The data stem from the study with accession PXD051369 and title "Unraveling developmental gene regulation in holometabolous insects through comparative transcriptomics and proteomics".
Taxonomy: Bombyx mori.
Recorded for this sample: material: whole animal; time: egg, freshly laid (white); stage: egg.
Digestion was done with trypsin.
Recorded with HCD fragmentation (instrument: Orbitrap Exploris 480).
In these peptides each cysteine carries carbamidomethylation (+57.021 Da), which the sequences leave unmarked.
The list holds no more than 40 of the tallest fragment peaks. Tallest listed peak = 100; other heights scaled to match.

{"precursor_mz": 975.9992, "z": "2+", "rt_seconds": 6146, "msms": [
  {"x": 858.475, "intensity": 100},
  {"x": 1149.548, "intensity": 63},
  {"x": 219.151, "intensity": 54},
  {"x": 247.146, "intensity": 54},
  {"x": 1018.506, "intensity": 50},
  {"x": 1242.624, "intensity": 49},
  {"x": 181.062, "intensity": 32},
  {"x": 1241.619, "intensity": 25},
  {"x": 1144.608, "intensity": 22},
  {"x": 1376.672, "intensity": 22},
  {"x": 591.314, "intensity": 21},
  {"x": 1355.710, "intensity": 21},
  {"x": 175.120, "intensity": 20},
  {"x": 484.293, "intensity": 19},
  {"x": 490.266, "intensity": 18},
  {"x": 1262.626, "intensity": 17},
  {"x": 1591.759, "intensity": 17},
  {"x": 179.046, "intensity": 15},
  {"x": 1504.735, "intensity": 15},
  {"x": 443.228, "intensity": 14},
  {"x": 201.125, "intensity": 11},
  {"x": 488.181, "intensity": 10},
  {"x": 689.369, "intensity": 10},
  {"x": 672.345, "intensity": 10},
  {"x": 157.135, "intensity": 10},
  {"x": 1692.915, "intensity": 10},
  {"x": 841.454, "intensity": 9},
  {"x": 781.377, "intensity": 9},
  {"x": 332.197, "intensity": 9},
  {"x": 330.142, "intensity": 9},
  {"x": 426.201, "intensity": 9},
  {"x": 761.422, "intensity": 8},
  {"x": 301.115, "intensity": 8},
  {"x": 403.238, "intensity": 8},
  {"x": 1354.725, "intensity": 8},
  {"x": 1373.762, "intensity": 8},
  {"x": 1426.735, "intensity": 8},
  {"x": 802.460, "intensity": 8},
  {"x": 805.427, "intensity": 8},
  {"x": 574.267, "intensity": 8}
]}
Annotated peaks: 201.125 = y2-17; 219.151 = a2; 247.146 = b2; 330.142 = internal-SGAN; 332.197 = y3; 403.238 = y4; 490.266 = y5; 591.314 = y6; 672.345 = b7-17; 689.369 = b7; 761.422 = y8; 802.460 = b8; 841.454 = y9-17; 858.475 = y9; 1018.506 = y10; 1149.548 = y11; 1262.626 = y12; 1376.672 = y13; 1504.735 = y15; 1591.759 = y16
Peptide: FVLSGANIMCPGLTSANAK
Confidence: 99%
Mods: only the fixed ones
Mass error: +6.9 ppm
Share of listed intensity explained: 62%
Backbone bonds with an ion: 13 of 18
Neutral mass: 1949.984 Da
Stretches of unproven order: F1-V2, G5-A6, G12-L13, N17-K19